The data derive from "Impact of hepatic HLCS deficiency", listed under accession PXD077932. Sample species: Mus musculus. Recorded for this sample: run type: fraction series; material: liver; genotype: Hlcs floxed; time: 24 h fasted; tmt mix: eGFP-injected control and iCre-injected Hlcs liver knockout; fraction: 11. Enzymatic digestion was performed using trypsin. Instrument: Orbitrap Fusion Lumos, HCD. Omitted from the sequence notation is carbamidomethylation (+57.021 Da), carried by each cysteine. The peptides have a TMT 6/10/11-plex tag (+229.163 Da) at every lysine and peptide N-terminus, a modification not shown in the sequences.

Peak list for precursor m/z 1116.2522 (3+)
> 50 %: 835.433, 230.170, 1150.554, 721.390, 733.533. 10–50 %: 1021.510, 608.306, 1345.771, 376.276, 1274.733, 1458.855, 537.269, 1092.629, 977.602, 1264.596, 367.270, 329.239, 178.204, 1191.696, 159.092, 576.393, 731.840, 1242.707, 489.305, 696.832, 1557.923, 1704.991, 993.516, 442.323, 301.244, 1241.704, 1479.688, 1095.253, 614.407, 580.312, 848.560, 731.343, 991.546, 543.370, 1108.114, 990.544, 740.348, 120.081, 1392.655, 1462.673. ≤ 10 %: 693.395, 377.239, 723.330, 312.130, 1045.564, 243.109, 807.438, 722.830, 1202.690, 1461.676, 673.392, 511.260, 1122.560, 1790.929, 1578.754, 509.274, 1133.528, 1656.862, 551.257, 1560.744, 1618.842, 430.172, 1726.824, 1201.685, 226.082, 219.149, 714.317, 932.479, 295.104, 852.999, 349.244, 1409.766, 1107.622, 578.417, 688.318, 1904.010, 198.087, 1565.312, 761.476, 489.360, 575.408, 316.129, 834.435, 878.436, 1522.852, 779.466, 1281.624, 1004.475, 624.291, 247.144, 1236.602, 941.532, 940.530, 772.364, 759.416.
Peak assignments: {"376.276": "y(1) +K", "733.533": "y(2) +K", "367.270": "y(2)++", "848.560": "y(3) +D", "977.602": "y(4) +E", "489.305": "y(4)++", "1092.629": "y(5) +D", "1191.696": "y(6) +V", "1409.766": "y(8) +AM(+15.99)", "1522.852": "y(9) +L", "377.239": "b(1) +F", "537.269": "b(2) +C", "608.306": "b(3) +A", "721.390": "b(4) +L", "835.433": "b(5) +N", "1021.510": "b(6) +W", "1150.554": "b(7) +E", "1264.596": "b(8) +N", "1392.655": "b(9) +Q", "1479.688": "b(10) +S", "1578.754": "b(11) +V", "1274.733": "y(7)-CH4SO", "1345.771": "y(8)-CH4SO", "1458.855": "y(9)-CH4SO", "1557.923": "y(10)-CH4SO", "1704.991": "y(11)-CH4SO", "1133.528": "b(7)-NH3", "1461.676": "b(10)-H2O", "1462.673": "b(10)-NH3", "1560.744": "b(11)-H2O", "349.244": "a(1)", "509.274": "a(2)", "580.312": "a(3)", "693.395": "a(4)", "807.438": "a(5)", "993.516": "a(6)", "1122.560": "a(7)", "1236.602": "a(8)", "219.149": "internal VF-CO", "243.109": "internal NQ", "247.144": "internal VF", "316.129": "internal WE", "430.172": "internal NWE", "120.081": "imm F", "159.092": "imm W", "230.170": "tag ion"}
Proposed sequence: FCALNWENQSVFVLAM(+15.99)VDEDKK
Assignment confidence: almost certain, 99%
Modifications: oxidation on M16
Monoisotopic mass: 3345.7346 Da
Share of listed intensity explained: 68%
Cleavages seen: 19 of 21
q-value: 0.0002
Protein match: Regucalcin (Rgn, Q64374)
Protein positions: 77-98
Observed mass: 3345.735 Da
Order not shown by the fragments: F12-V13, A15-M16